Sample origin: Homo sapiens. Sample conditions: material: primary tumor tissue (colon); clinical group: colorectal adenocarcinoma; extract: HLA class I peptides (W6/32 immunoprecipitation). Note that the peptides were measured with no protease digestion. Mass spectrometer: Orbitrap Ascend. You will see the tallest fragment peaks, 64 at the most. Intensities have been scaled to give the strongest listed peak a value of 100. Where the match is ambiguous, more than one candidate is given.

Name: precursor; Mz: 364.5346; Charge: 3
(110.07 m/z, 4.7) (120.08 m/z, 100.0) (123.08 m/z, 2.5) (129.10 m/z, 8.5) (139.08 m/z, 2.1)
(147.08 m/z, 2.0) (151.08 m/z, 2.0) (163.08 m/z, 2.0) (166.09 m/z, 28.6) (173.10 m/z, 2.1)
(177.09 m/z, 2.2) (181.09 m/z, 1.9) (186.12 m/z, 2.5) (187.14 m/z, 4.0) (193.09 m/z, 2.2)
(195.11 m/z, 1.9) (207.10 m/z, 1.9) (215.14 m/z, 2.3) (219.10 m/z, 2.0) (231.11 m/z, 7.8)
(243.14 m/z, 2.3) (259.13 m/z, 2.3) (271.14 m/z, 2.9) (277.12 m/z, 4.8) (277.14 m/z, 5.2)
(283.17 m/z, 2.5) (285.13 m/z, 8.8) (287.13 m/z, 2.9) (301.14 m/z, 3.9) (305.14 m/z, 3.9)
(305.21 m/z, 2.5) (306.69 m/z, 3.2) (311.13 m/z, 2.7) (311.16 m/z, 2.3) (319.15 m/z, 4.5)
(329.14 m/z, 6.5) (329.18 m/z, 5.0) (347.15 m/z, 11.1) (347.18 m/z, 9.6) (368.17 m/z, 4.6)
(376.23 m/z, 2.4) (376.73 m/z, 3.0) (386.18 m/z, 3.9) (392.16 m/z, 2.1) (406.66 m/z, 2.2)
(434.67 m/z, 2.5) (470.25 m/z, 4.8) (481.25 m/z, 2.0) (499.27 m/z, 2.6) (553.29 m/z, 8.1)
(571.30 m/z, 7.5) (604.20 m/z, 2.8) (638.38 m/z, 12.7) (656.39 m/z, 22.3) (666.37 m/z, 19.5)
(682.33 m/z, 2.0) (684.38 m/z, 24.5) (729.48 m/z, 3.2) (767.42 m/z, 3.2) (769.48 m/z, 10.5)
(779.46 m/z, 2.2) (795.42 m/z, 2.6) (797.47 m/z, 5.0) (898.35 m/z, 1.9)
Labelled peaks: 110.07 -> H immonium, 120.08 -> F immonium, 166.09 -> y1, 186.12 -> b2, 187.14 -> int TI-CO, 215.14 -> int TI, 277.12 -> y2-H2O, 285.13 -> int FH, 368.17 -> int FHT-H2O, 386.18 -> int FHT, 470.25 -> b4, 499.27 -> int FHTI, 553.29 -> b5-H2O, 571.30 -> b5, 656.39 -> a6, 666.37 -> b6-H2O, 684.38 -> b6, 769.48 -> a7, 779.46 -> b7-H2O, 797.47 -> b7
Top candidate: GKFHTIIEF (99%)
Modifications: none | Theoretical neutral mass: 1090.5811 Da | Intensity explained: 63% | Bond coverage: 6 of 8 | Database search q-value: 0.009 | Organism: Homo sapiens | Order not fixed by the main ion series: G1-K2, F3-H4